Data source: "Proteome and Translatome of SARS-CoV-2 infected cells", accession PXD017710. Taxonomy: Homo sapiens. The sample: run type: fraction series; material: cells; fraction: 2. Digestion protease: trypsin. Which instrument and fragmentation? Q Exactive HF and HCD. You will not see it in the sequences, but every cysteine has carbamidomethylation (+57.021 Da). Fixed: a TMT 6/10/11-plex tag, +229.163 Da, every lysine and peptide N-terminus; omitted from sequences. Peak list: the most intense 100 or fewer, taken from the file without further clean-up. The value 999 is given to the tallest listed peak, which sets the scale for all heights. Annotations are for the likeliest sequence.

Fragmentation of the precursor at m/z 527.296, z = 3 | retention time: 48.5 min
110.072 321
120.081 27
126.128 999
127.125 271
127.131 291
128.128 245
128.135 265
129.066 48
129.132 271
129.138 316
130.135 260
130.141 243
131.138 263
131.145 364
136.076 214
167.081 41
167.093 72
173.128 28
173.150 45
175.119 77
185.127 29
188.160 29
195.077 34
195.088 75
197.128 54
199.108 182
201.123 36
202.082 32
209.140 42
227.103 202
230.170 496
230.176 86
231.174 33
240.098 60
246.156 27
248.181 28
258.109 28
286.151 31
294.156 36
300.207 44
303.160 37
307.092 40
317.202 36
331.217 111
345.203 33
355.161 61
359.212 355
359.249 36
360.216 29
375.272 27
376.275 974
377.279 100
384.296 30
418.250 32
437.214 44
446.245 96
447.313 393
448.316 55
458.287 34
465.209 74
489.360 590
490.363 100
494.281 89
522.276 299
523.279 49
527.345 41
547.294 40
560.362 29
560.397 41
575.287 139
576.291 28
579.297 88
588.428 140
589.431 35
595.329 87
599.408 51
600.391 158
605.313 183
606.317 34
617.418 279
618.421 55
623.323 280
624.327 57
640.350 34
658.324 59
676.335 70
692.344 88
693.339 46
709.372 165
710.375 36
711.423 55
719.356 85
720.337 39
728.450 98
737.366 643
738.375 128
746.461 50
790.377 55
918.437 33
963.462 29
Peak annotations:
* 126.128 = reporter ion
* 127.125 = reporter ion
* 127.131 = reporter ion
* 128.128 = reporter ion
* 128.135 = reporter ion
* 129.132 = reporter ion
* 129.138 = reporter ion
* 130.135 = reporter ion
* 130.141 = reporter ion
* 131.138 = reporter ion
* 131.145 = reporter ion
* 136.076 = immonium Y
* 199.108 = int(PE-CO)
* 227.103 = int(PE)
* 230.170 = cleaved tag
* 231.174 = cleaved tag isotope
* 240.098 = int(EQ-H2O)
* 258.109 = int(EQ)
* 331.217 = a1
* 355.161 = int(PEQ)
* 359.212 = b1
* 359.249 = y1-NH3
* 360.216 = b1 isotope
* 376.275 = y1
* 377.279 = y1 isotope
* 489.360 = y2
* 490.363 = y2 isotope
* 494.281 = a2
* 522.276 = b2
* 523.279 = b2 isotope
* 595.329 = a3
* 599.408 = y3-H2O
* 600.391 = y3-NH3
* 605.313 = b3-H2O
* 606.317 = b3-H2O isotope
* 617.418 = y3
* 618.421 = y3 isotope
* 623.323 = b3
* 624.327 = b3 isotope
* 709.372 = a4
* 710.375 = a4 isotope
* 719.356 = b4-H2O
* 720.337 = b4-NH3
* 728.450 = y4-H2O
* 737.366 = b4
* 738.375 = b4 isotope
* 746.461 = y4
* 963.462 = b6
Candidate: EYTNPEQIK, 0.99
Intensity explained: 76% | Protein: Chromodomain-helicase-DNA-binding protein 1 (CHD1, O14646) | Position in protein: 1464-1472 | Species: Homo sapiens